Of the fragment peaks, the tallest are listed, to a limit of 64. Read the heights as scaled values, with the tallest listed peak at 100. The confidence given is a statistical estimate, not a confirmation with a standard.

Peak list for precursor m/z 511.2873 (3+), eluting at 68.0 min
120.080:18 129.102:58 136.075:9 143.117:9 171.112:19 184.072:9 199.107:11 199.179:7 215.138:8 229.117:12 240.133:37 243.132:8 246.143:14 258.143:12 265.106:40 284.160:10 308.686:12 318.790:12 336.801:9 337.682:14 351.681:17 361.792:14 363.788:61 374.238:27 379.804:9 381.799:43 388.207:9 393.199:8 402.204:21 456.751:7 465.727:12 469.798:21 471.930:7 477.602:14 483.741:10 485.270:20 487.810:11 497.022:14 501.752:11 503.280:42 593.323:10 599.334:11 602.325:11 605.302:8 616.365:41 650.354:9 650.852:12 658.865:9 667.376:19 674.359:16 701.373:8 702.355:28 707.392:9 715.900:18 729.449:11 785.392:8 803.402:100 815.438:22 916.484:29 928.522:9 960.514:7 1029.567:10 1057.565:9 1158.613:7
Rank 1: TPTRFAEIIEKNL
Conf.: very high, 99%
Modifications: none; Molecular formula: C69H114N18O21; Precursor error: -0.3 ppm; Explained intensity: 55%; Cleavages seen: 8 of 12; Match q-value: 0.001; Protein: Cytosol aminopeptidase (LAP3, P28838); Residues: 211-223; Precursor neutral mass: 1530.840 Da; Residues the ladder does not order: T3-A6, N12-L13
Matched peaks: 246.143 is y2 +NL | 374.238 is y3 +K | 503.280 is y4 +E | 616.365 is y5 +I | 308.686 is y5^2+ | 729.449 is y6 +I | 667.376 is y11^2+ | 715.900 is y12^2+ +P | 477.602 is y12^3+ | 199.107 is b2 +TP | 674.359 is b6 | 337.682 is b6^2+ | 803.402 is b7 +E | 402.204 is b7^2+ | 916.484 is b8 +I | 1029.567 is b9 +I | 1158.613 is b10 +E | 229.117 is y2-NH3 | 485.270 is y4-H2O | 599.334 is y5-NH3 | 456.751 is y8-NH3^2+ | 658.865 is y11-NH3^2+ | 707.392 is y12-NH3^2+ | 785.392 is b7-H2O | 393.199 is b7-H2O^2+ | 171.112 is a2 | 215.138 is EI-CO internal | 240.133 is EK-H2O internal | 243.132 is EI internal | 258.143 is EK internal | 702.355 is PTRFAE internal | 120.080 is immonium F

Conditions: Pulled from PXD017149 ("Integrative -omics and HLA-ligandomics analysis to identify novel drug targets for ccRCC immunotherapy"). Sample source (organism): Homo sapiens. Sample details: material: tumor tissue; clinical group: clear cell renal cell carcinoma; extract: HLA class II peptides (Tü39 and L243 immunoprecipitation). The peptides went into the measurement without being digested by a protease. The measurements used LTQ Orbitrap as the mass spectrometer and HCD for fragmentation.